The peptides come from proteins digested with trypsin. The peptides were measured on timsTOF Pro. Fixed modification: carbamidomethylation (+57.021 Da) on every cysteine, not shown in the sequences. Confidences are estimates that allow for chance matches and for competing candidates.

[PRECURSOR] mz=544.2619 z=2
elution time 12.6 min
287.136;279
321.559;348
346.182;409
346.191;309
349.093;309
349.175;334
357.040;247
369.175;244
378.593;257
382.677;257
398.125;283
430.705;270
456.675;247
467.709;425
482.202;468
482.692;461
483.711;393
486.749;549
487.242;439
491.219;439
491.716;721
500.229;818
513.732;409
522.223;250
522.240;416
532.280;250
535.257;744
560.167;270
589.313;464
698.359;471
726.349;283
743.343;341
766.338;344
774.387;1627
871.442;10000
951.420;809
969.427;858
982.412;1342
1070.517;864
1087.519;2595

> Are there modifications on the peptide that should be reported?
Modifications to report: none.

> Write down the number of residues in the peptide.
Residues: 10.

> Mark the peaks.
532.28 y4, 589.31 y5, 774.39 y7, 871.44 y8, 486.75 y9++, 535.26 prec-H2O++, 1087.52 prec

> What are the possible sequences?
1. DTPGQGFTHK (confidence 99%)